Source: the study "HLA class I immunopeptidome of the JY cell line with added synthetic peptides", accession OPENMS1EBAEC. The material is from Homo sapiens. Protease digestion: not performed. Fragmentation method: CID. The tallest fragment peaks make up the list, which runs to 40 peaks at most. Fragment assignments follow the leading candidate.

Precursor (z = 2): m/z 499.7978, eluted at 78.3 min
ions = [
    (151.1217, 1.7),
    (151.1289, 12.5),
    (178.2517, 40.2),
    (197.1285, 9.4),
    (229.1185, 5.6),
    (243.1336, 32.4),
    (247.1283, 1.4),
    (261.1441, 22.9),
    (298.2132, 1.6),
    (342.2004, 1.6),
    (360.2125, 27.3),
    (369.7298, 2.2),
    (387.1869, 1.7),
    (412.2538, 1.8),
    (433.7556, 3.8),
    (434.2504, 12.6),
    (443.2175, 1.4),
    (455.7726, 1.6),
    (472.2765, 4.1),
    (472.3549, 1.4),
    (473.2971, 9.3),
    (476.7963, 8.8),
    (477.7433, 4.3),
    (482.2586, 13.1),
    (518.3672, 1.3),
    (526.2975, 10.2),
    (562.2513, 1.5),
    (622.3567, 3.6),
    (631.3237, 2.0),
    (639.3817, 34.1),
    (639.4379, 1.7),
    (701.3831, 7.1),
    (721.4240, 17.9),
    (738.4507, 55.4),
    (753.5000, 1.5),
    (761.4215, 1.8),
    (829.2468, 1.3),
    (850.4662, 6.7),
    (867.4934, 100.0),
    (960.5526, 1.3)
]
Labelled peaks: 261.1441 y2 +EI; 360.2125 y3 +V; 473.2971 y4 +I; 701.3831 y6 +NN; 298.2132 b3 +ALI; 412.2538 b4 +N; 526.2975 b5 +N; 639.3817 b6 +I; 738.4507 b7 +V; 867.4934 b8 +E; 243.1336 y2-H2O; 342.2004 y3-H2O; 622.3567 b6-NH3; 721.4240 b7-NH3; 850.4662 b8-NH3; 229.1185 internal VE
Interpretation: ALINNIVEI
Estimated confidence: 0.99
PTMs: none
Molecular formula: C45H79N11O14
Monoisotopic mass: 997.5808 Da
Explained intensity: 72%
Bond coverage: 6 of 8
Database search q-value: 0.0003
Protein: Anoctamin-5 (ANO5, Q75V66)
Species: Homo sapiens